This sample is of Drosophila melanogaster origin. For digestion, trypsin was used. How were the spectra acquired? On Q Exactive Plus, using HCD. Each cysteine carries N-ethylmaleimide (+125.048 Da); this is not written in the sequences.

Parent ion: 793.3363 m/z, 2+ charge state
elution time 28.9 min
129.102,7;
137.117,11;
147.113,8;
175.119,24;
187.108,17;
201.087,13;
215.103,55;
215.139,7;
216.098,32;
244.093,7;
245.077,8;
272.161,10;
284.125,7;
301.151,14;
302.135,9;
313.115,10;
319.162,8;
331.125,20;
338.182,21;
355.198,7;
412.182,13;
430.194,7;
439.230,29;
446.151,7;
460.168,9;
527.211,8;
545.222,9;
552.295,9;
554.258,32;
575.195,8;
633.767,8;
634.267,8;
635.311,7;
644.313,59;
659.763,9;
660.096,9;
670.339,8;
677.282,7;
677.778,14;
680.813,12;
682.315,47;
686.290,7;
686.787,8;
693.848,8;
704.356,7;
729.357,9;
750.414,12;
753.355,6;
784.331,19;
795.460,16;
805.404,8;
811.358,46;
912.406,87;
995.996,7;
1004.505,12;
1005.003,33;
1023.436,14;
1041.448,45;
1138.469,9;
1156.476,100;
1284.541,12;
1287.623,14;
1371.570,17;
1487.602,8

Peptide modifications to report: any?
Yes: deamidation on Q8.

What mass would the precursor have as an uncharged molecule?
With 1.00728 as the proton mass, (m/z − 1.00728) × 2 = 1584.658 Da.

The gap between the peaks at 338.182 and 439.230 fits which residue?
The gap equals 101.048 and corresponds to threonine (T), which has a residue mass of 101.048.

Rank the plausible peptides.
#1 VDSQDETQ[Deamidated]QDTYR (high)

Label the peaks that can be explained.
1156.476 -> y9 | 912.406 -> y7 | 215.103 -> b2 | 682.315 -> y5 | 811.358 -> y6 | 1041.448 -> y8 | 216.098 -> int(SQ) | 554.258 -> y4 | 439.230 -> y3 | 175.119 -> y1 | 338.182 -> y2 | 331.125 -> int(DSQ) | 784.331 -> parent-H2O²⁺ | 187.108 -> a2 | 1371.570 -> y11 | 677.778 -> y11-NH3²⁺ | 1023.436 -> y8-H2O | 412.182 -> b4-H2O | 1284.541 -> y10 | 313.115 -> int(DSQ-H2O) | 460.168 -> int(SQDE) | 302.135 -> b3 | 1138.469 -> y9-H2O | 545.222 -> b5 | 634.267 -> y10-H2O²⁺ M+1 | 686.787 -> y11²⁺ M+1 | 633.767 -> y10-H2O²⁺ | 245.077 -> int(DE) | 527.211 -> b5-H2O | 244.093 -> int(QD) | 446.151 -> int(DSQD) | 430.194 -> b4 | 677.282 -> y11-H2O²⁺ | 284.125 -> b3-H2O | 686.290 -> y11²⁺

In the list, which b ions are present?
b2, b3, b4 and b5.

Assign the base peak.
At m/z 1156.476 the ion is y9, which denotes the last 9 residues (DETQQDTYR), charge 1+.

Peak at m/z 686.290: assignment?
The m/z 686.290 peak is y11²⁺, meaning the last 11 residues (SQDETQQDTYR), charge 2+.

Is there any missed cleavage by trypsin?
It has none.